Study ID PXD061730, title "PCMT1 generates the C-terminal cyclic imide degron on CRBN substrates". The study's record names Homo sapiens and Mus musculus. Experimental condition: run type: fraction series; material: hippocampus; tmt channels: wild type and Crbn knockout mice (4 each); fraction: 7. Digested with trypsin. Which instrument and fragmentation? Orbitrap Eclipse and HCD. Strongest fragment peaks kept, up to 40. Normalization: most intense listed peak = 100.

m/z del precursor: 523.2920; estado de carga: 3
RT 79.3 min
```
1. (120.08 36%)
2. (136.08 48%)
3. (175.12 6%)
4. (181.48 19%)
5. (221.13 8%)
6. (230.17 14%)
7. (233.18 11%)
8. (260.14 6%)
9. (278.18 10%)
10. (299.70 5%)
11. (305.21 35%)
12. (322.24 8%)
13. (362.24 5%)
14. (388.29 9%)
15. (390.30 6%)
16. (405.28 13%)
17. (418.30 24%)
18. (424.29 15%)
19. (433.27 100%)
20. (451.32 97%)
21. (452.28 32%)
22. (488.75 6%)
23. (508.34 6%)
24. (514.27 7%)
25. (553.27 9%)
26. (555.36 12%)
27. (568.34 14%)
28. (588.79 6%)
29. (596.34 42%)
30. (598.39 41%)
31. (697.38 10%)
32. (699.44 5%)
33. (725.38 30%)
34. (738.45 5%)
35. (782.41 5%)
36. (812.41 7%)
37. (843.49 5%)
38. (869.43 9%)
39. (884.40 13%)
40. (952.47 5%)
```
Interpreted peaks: {"433.27": "b1+", "451.32": "y1+", "136.08": "Y immonium", "596.34": "b2+", "598.39": "y2+", "120.08": "F immonium", "305.21": "whole tag", "725.38": "b3+", "568.34": "a2+", "405.28": "a1+", "697.38": "a3+", "869.43": "b5+", "812.41": "b4+", "699.44": "y3+", "738.45": "y4-H2O+", "952.47": "b6-H2O+", "299.70": "y2++", "843.49": "y5+"}
Possible sequences:
1. (tmtpro)-QYESGTFK(tmtpro) | 99%
Modifications: a TMTpro tag on the N-terminus and a TMTpro tag on K8
Molecular formula: C59[13C]14H112N12[15N]4O21
Matched intensity: 68%
Bond coverage: 7 of 7
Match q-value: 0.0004